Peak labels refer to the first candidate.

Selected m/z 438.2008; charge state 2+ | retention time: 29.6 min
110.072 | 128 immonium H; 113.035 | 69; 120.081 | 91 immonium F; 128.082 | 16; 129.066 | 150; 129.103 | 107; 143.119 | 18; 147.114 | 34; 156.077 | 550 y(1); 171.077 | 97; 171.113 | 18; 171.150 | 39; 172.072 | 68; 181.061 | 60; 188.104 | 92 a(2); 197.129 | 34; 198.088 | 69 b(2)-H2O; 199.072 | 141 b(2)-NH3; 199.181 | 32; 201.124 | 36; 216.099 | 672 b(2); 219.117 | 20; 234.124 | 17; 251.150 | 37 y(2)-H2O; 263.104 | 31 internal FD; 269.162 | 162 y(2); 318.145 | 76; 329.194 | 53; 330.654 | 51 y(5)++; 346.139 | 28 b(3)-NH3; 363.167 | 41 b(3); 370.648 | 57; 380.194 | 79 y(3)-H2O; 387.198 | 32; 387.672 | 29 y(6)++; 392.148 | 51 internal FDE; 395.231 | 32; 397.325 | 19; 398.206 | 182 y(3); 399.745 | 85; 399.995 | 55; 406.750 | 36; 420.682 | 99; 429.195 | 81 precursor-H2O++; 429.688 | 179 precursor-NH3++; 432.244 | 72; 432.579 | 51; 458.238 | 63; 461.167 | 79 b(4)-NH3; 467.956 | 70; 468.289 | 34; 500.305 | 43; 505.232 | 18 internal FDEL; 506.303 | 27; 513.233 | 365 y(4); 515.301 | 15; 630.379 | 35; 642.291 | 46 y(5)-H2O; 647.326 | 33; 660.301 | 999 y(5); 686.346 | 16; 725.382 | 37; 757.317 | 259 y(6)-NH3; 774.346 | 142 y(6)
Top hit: TNFDELH - almost certain, 99%
PTMs: none
Chemical formula: C38H54N10O14
Calculated monoisotopic mass: 874.3821 Da
Error: +5.6 ppm
Species: Homo sapiens
Order taken from the database: none

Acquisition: Species sampled: Homo sapiens. The fragmentation method was HCD.